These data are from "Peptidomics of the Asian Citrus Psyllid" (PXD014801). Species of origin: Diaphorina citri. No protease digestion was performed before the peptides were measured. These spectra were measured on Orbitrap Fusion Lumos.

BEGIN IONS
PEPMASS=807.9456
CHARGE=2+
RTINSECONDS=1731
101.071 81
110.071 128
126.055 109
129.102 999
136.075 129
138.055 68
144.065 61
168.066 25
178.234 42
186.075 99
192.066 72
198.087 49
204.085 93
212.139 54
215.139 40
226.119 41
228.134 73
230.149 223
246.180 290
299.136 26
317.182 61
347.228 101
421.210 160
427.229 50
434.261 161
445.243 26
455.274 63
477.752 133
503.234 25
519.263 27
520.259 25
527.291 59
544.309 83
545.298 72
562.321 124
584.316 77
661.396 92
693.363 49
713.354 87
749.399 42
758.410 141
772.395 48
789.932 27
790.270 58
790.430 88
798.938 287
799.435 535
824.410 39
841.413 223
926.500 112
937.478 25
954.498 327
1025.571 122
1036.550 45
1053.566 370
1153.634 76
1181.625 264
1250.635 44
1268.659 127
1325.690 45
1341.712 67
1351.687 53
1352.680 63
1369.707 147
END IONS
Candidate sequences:
#1 QRAVEEQIVQSTKV	near certain
Modifications: none
Formula: C68H119N21O24
Monoisotopic mass: 1613.8737 Da
Mass error: +1.8 ppm
Matched intensity: 64%
Bonds covered: 10 of 13
Protein match: Aspartate, glycine, lysine and serine-rich protein (LOC103512488, A0A3Q0IZR5)
Residues: 594-607
Species: Diaphorina citri
Measured neutral mass: 1613.877 Da
Fragment assignments: 101.07 -> a1, 212.14 -> internal-TK-H2O, 228.13 -> internal-VQ, 230.15 -> internal-TK, 246.18 -> y2, 317.18 -> internal-STK, 347.23 -> y3, 421.21 -> b7^2, 434.26 -> y4, 445.24 -> internal-QSTK, 455.27 -> b4, 477.75 -> b8^2, 527.29 -> b9^2, 544.31 -> y5-H2O, 545.30 -> y5-NH3, 562.32 -> y5, 584.32 -> b5, 713.35 -> b6, 749.40 -> b13^2, 798.94 -> precursor-H2O^2, 799.44 -> precursor-NH3^2, 841.41 -> b7, 926.50 -> a8, 937.48 -> b8-NH3, 954.50 -> b8, 1025.57 -> a9, 1036.55 -> b9-NH3, 1053.57 -> b9, 1153.63 -> a10, 1181.63 -> b10, 1250.64 -> b11-H2O, 1268.66 -> b11, 1341.71 -> a12, 1351.69 -> b12-H2O, 1352.68 -> b12-NH3, 1369.71 -> b12